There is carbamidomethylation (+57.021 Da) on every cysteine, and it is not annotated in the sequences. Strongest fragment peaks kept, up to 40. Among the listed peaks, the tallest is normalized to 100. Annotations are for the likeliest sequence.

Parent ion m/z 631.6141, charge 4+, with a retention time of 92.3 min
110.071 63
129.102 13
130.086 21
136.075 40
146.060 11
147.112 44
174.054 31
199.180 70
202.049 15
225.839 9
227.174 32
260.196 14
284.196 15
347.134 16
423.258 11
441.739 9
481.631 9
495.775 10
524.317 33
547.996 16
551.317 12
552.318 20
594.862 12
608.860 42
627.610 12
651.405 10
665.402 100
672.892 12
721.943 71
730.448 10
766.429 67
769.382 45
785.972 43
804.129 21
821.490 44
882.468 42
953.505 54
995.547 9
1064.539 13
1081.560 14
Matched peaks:
147.112 → y1
260.196 → y2
423.258 → y3
551.317 → y4
769.382 → y5
882.468 → y6
441.739 → y6^2
953.505 → y7
1081.560 → y8
995.547 → y16^2
766.429 → y19^3
804.129 → y20^3
227.174 → b2
284.196 → b3
608.860 → b11^2
665.402 → b12^2
721.943 → b13^2
481.631 → b13^3
785.972 → b14^2
524.317 → b14^3
821.490 → b15^2
547.996 → b15^3
129.102 → y1-H2O
130.086 → y1-NH3
1064.539 → y8-NH3
199.180 → a2
347.134 → int(W[Dioxidation]Q)
110.071 → immonium H
136.075 → immonium Y
Candidate: LLGIHTQTRPVIIQALW[Dioxidation]QYIK - 90%
Modifications: dioxidation on W17 | Molecular formula: C118H191N31O30 | Precursor error: -4.0 ppm | Matched intensity: 87% | Cleavages seen: 14 of 20 | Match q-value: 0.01 | From protein: SWI/SNF-related matrix-associated actin-dependent regulator of chromatin subfamily D member 1 (SMARCD1, Q96GM5) | Protein's organism: Homo sapiens | Precursor neutral mass: 2522.427 Da | Order taken from the database: I4-H5, T6-V11

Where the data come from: Derived from Homo sapiens. Sample details: strain: Expi293F; material: purified recombinant PBAF complex bound to acetylated nucleosome; treatment: DSS cross-linking with ADP-BeF3. The protease used was trypsin. MS/MS on Q Exactive, fragmentation by HCD.